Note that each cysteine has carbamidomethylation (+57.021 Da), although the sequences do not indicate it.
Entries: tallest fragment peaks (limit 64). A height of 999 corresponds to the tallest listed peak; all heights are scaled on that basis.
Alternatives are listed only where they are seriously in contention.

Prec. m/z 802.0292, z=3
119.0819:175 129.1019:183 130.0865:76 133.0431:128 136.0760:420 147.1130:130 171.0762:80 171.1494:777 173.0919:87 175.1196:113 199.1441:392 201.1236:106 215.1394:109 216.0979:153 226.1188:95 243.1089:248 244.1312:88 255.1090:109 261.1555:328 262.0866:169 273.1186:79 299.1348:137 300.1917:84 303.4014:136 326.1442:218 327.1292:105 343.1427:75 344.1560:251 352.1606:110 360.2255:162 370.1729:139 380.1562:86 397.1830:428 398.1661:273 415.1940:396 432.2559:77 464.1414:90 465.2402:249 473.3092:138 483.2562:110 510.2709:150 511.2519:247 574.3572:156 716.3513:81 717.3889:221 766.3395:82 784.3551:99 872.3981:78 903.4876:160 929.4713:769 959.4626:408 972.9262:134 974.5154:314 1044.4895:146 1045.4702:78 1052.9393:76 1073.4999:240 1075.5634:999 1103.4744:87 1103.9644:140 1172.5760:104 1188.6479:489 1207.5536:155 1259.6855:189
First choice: VVTCSDSDGYIYDPDGIDREK 0.90
PTMs: only the fixed ones
Molecular formula: C101H154N26O40S
Calculated monoisotopic mass: 2403.0536 Da
Share of listed intensity explained: 32%
Backbone bonds with an ion: 9 of 20
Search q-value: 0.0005
Assigned peaks:
119.0819 175 none
129.1019 183 y1-H2O
130.0865 76 y1-NH3
133.0431 128 imm C(cam)
136.0760 420 imm Y
147.1130 130 y1
171.0762 80 none
171.1494 777 a2
173.0919 87 none
175.1196 113 none
199.1441 392 b2
201.1236 106 none
215.1394 109 none
216.0979 153 none
226.1188 95 none
243.1089 248 none
244.1312 88 none
255.1090 109 none
261.1555 328 none
262.0866 169 none
273.1186 79 none
299.1348 137 none
300.1917 84 b3
303.4014 136 none
326.1442 218 none
327.1292 105 none
343.1427 75 none
344.1560 251 none
352.1606 110 none
360.2255 162 none
370.1729 139 none
380.1562 86 none
397.1830 428 none
398.1661 273 none
415.1940 396 none
432.2559 77 y3
464.1414 90 TCSD internal
465.2402 249 y8++
473.3092 138 none
483.2562 110 none
510.2709 150 none
511.2519 247 none
574.3572 156 none
716.3513 81 none
717.3889 221 y6
766.3395 82 none
784.3551 99 none
872.3981 78 none
903.4876 160 none
929.4713 769 y8
959.4626 408 none
972.9262 134 y17++
974.5154 314 none
1044.4895 146 y9
1045.4702 78 none
1052.9393 76 y18++
1073.4999 240 none
1075.5634 999 none
1103.4744 87 y19++
1103.9644 140 none
1172.5760 104 none
1188.6479 489 none
1207.5536 155 y10
1259.6855 189 none

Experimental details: Enzyme used for proteolysis: trypsin. The fragmentation method was HCD.